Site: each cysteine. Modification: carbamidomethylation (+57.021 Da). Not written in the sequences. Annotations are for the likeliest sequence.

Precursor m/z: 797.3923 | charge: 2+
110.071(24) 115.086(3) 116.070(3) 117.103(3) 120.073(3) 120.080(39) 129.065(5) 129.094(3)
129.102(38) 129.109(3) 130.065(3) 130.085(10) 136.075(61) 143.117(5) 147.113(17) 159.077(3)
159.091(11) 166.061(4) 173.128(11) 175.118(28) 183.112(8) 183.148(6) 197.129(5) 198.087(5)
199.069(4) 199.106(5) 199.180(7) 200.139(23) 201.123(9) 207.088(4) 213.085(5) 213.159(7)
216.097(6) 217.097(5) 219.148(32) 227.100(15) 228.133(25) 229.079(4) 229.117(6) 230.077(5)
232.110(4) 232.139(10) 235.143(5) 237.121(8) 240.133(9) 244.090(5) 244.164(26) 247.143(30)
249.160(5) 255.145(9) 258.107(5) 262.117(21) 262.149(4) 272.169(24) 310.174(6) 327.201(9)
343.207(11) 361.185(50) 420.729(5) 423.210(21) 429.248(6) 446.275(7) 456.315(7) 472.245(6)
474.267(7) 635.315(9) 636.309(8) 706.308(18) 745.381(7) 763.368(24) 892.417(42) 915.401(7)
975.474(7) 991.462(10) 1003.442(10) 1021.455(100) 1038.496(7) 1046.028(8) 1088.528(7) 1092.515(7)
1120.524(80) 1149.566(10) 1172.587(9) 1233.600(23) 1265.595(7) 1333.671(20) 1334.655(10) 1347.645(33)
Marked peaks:
175.118  y1
272.169  y2
343.207  y3
472.245  y4
635.315  y5
763.368  y6
892.417  y7
1021.455  y8
1120.524  y9
1233.600  y10
1347.645  y11
247.143  b2
361.185  b3
474.267  b4
255.145  y2-NH3
1003.442  y8-H2O
219.148  a2
446.275  a4
200.139  int. NL-CO
201.123  int. VE-CO
213.159  int. LV
228.133  int. NL
229.117  int. VE
258.107  int. EQ
262.117  int. FN
327.201  int. NLV
120.080  imm(F)
136.075  imm(Y)
First choice: VFNLVEEQYEAPR [very likely, 90%]
Modified residues: none | Precursor mass error: -8.4 ppm | Matched intensity: 59% | From protein: BAIAP3 (MEDL_2765, A0A8S3PVJ2) | Residues: 37-49 | Precursor neutral mass: 1592.770 Da

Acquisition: Organism: Mytilus edulis. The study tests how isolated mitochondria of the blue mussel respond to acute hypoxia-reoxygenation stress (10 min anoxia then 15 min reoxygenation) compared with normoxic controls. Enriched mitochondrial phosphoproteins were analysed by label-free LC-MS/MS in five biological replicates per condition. The sample: material: digestive gland mitochondria; extract: phosphoprotein enrichment; treatment: hypoxia-reoxygenation (10 min anoxia, 15 min reoxygenation). Enzyme: trypsin. Note that the instrument was Q Exactive.